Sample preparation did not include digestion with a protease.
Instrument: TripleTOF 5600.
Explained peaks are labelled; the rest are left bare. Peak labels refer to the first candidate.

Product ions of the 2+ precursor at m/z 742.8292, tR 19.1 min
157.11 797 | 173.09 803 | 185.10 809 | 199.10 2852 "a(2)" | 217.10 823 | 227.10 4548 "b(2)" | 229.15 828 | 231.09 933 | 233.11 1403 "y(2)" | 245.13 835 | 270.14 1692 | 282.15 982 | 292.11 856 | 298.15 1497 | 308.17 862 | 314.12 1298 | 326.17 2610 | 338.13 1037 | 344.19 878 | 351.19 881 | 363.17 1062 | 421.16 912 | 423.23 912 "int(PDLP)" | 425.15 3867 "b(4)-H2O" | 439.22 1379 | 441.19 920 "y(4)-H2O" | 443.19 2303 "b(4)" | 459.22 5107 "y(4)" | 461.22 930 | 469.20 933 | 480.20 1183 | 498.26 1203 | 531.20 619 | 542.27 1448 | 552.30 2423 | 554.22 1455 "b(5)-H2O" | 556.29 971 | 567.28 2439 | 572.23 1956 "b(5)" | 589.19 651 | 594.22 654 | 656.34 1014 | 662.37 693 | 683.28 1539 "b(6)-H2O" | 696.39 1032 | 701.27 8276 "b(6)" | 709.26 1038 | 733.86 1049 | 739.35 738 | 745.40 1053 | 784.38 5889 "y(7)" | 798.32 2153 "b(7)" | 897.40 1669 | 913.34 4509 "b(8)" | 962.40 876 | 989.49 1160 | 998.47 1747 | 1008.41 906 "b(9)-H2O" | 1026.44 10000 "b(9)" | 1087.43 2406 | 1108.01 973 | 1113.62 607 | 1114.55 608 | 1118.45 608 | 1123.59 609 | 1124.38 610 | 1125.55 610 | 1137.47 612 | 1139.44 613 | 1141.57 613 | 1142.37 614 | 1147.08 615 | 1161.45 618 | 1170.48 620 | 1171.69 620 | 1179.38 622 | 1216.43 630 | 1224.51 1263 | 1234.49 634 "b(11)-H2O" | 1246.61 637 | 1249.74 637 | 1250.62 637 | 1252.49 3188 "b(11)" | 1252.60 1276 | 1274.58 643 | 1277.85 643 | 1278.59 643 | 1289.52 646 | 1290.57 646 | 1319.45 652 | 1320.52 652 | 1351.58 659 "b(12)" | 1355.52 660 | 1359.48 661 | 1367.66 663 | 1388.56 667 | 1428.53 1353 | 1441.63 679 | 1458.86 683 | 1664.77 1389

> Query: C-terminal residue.
Aspartate, D.

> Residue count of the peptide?
Length: 13 residues.

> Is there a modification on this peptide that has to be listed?
No modifications to list.

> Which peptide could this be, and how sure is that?
PESEEEPDLPEVD, probability 0.90